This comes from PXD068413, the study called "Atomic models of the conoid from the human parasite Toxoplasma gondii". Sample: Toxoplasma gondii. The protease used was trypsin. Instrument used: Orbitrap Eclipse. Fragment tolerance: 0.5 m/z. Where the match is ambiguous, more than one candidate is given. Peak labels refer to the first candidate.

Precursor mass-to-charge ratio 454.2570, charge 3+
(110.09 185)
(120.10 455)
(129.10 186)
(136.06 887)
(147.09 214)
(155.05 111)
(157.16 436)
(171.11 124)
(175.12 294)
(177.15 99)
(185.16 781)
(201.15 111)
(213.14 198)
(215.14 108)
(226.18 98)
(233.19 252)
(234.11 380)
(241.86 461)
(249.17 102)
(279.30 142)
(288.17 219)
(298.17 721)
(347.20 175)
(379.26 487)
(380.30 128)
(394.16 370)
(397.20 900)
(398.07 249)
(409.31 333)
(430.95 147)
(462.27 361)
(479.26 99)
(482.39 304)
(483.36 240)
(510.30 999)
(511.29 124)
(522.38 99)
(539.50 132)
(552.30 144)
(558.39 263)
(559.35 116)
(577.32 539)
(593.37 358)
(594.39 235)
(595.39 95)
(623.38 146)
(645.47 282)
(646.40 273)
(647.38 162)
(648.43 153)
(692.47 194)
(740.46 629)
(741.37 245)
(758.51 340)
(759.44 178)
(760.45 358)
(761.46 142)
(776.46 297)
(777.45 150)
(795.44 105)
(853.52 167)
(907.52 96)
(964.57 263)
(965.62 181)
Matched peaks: b4 = 397.20, a2 = 185.16, Imm-F = 120.10, y1-H2O = 157.16, y7 = 760.45, y1 = 175.12, y6 = 645.47, y5 = 558.39, y9 = 964.57, b4 iso1 = 398.07, b2 = 213.14, y9 iso1 = 965.62, y7 iso1 = 761.46, y10^2 = 539.50, y5 iso1 = 559.35, y8 = 907.52
Peptide call: IVALGFDSPTGKR (secure, 99%)
Modified residues: none
Explained intensity: 29%
Bonds covered: 8 of 12
Taxon: Toxoplasma gondii
Neutral mass: 1359.749 Da
Order not shown by the fragments: I1-V2, P9-K12